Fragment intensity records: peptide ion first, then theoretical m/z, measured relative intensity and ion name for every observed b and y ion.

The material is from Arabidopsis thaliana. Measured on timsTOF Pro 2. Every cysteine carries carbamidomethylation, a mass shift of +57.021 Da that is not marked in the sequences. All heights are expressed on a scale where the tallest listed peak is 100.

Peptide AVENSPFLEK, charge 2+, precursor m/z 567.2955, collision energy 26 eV
414.198 78 b4
501.230 53 b5
536.308 19 y4
633.361 76 y5
720.393 100 y6
834.436 83 y7
963.478 52 y8
1062.547 29 y9

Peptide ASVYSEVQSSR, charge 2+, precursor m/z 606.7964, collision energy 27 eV
258.145 51 b3
349.183 86 y3
421.208 70 b4
477.242 80 y4
508.240 32 b5
576.310 32 y5
705.353 71 y6
792.385 100 y7
955.448 32 y8
1141.548 57 y10

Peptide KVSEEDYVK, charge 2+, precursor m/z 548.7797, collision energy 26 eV
246.181 100 y2
653.314 73 y5
688.315 40 b6
782.357 25 y6
851.378 50 b7
869.389 56 y7
950.447 84 b8
968.457 43 y8

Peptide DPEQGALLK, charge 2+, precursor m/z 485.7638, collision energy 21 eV
342.130 57 b3
501.340 100 y5
629.398 37 y6
711.331 58 b7
758.441 83 y7
824.415 93 b8

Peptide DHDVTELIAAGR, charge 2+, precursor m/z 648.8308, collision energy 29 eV
253.093 94 b2
368.120 63 b3
374.215 94 y4
467.188 58 b4
487.299 100 y5
600.383 41 y6
729.425 75 y7
830.473 73 y8
929.541 51 y9
1044.568 65 y10
1065.521 27 b10

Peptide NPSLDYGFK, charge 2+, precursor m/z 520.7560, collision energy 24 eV
299.135 67 b3
351.203 58 y3
514.266 58 y4
629.293 82 y5
742.377 23 y6
747.331 60 b7
829.409 100 y7

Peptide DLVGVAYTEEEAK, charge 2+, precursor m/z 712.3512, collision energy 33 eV
706.325 25 y6
869.389 70 y7
940.426 100 y8
1039.494 31 y9
1096.516 11 y10

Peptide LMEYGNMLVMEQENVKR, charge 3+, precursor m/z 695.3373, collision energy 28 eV
374.174 42 b3
516.325 36 y4
566.793 100 y9++
645.368 54 y5
688.855 100 y11++
745.876 10 y12++
773.426 56 y6
774.387 50 y13++
855.919 61 y14++
920.440 75 y15++
985.960 50 y16++
1033.510 71 y8
1132.578 31 y9

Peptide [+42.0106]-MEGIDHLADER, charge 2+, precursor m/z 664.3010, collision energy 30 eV
304.162 99 y2
490.226 78 y4
740.369 59 y6
855.396 78 y7
909.413 77 b8
1024.440 100 b9
1025.501 61 y9
1153.483 24 b10

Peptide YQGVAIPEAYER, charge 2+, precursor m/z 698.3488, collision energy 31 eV
349.151 67 b3
448.219 94 b4
519.256 21 b5
538.262 100 y4
632.340 49 b6
667.305 71 y5
764.357 93 y6
858.436 69 b8
877.441 66 y7
948.479 17 y8
1104.568 56 y10

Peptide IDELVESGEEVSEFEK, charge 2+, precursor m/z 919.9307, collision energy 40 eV
358.161 78 b3
471.245 78 b4
570.313 37 b5
639.298 58 y5
699.356 56 b6
867.409 49 y7
972.452 100 b9
996.452 55 y8
1053.474 92 y9
1140.505 85 y10
1200.563 66 b11
1269.548 42 y11
1368.617 33 y12

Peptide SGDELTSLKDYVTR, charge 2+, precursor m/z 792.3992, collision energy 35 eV
389.130 95 b4
502.214 33 b5
538.298 100 y4
603.262 62 b6
653.325 73 y5
781.420 82 y6
894.504 21 y7
981.536 41 y8
1082.584 38 y9

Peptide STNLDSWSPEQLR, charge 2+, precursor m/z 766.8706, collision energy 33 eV
531.241 100 b5
618.273 97 b6
642.357 80 y5
729.389 56 y6
804.352 91 b7
915.468 76 y7
1002.500 47 y8
1117.527 29 y9
1230.611 21 y10